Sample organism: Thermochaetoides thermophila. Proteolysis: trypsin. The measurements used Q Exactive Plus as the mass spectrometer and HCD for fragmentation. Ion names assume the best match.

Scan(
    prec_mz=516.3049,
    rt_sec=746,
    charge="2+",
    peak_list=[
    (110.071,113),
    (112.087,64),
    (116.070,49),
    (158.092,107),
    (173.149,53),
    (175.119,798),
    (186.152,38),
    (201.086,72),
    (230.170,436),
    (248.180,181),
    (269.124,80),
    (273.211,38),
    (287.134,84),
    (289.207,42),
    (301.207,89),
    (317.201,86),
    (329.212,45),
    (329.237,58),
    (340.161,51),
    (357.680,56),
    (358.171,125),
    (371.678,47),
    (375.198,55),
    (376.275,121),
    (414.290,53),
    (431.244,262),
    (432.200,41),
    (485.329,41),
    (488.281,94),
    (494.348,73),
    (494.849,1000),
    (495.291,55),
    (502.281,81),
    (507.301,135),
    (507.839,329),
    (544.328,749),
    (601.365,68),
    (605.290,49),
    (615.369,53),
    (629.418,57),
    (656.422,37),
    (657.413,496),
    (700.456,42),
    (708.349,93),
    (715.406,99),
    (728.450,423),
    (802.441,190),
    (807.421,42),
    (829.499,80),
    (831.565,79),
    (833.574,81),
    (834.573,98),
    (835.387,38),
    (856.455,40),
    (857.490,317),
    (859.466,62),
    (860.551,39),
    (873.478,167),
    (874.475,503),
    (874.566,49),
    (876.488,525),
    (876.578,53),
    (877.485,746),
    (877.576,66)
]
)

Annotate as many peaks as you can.
112.087 = R-NH3 immonium, 158.092 = y1-NH3, 175.119 = y1, 230.170 = whole tag, 287.134 = y2-NH3, 289.207 = a1, 317.201 = b1, 358.171 = y3-NH3, 375.198 = y3, 431.244 = b2, 488.281 = y4, 507.301 = prec-H2O^2+, 544.328 = b3, 601.365 = y5, 629.418 = a4, 657.413 = b4, 700.456 = a5, 715.406 = y6, 728.450 = b5, 829.499 = a6, 857.490 = b6

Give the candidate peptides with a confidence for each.
[TMT6plex]-SNIIAER
ID confidence: firm, 99%

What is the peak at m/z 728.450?
The peak at m/z 728.450 is the ion b5, which here means the first 5 residues (SNIIA), charge 1+.

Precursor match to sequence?
The computed m/z is 516.3060; the error is therefore -2.1 ppm.